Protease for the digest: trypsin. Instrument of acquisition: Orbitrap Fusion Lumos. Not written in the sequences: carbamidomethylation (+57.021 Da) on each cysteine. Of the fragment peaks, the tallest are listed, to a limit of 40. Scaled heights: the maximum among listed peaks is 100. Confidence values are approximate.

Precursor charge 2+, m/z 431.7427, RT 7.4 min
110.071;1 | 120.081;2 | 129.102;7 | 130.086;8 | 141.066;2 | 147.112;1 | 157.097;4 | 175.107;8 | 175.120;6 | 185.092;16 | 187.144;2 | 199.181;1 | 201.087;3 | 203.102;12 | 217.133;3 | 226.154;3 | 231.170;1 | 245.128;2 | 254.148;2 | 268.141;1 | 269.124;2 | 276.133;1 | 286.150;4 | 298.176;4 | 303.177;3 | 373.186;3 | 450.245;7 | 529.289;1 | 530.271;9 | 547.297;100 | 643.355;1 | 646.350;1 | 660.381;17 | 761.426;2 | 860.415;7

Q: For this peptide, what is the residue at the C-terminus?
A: Arginine, written R.

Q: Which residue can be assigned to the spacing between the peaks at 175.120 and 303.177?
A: A residue mass of 128.059, that of glutamine (Q), matches the observed gap of 128.057.

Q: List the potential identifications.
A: TTIPFQR
Probability correct: 0.99

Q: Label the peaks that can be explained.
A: 175.120 [y1]; 303.177 [y2]; 450.245 [y3]; 547.297 [y4]; 660.381 [y5]; 761.426 [y6]; 203.102 [b2]; 286.150 [y2-17]; 529.289 [y4-18]; 530.271 [y4-17]; 643.355 [y5-17]; 185.092 [b2-18]; 298.176 [b3-18]; 175.107 [a2]; 217.133 [int. PF-28]; 245.128 [int. PF]; 276.133 [int. FQ]; 373.186 [int. PFQ]; 120.081 [immonium F]

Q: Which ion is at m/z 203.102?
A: The ion at m/z 203.102 is b2, corresponding to the first 2 residues (TT), charge 1+.

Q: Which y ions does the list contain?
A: y1, y2, y3, y4, y5 and y6.